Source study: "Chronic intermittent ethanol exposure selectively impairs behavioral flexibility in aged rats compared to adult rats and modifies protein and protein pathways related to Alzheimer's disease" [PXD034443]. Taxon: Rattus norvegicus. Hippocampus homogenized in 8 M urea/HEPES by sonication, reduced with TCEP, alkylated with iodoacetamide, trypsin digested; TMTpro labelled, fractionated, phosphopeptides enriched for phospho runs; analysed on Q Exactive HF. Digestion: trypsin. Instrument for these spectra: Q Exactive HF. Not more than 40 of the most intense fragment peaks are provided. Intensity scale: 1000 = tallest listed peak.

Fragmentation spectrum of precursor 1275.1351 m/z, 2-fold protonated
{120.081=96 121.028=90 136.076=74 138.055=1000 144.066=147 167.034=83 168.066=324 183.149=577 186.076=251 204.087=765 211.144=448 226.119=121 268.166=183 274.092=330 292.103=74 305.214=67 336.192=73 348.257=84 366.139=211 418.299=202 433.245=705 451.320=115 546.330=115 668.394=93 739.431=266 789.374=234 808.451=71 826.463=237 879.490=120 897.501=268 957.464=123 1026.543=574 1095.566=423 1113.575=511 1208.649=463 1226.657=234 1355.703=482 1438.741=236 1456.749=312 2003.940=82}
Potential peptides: {"[TMTpro]-LSYASAESLETMSEAELPLGF": "99%"}
Molecular formula: C107[13C]7H178N22[15N]2O39S
Calculated mass: 2548.2579 Da
Share of listed intensity explained: 64%
Measured neutral mass: 2548.256 Da
Termini: one end was not made by the enzyme
What each peak is: immonium F = 120.081 | immonium Y = 136.076 | LP-CO internal = 183.149 | LP internal = 211.144 | PLG internal = 268.166 | intact tag = 305.214 | y3 = 336.192 | b1 = 418.299 | y4 = 433.245 | y5 = 546.330 | b3 = 668.394 | b4 = 739.431 | b5-H2O = 808.451 | b5 = 826.463 | b6-H2O = 879.490 | b6 = 897.501 | b7 = 1026.543 | b8-H2O = 1095.566 | b8 = 1113.575 | b9-H2O = 1208.649 | b9 = 1226.657 | b10 = 1355.703 | b11-H2O = 1438.741 | b11 = 1456.749 | b16 = 2003.940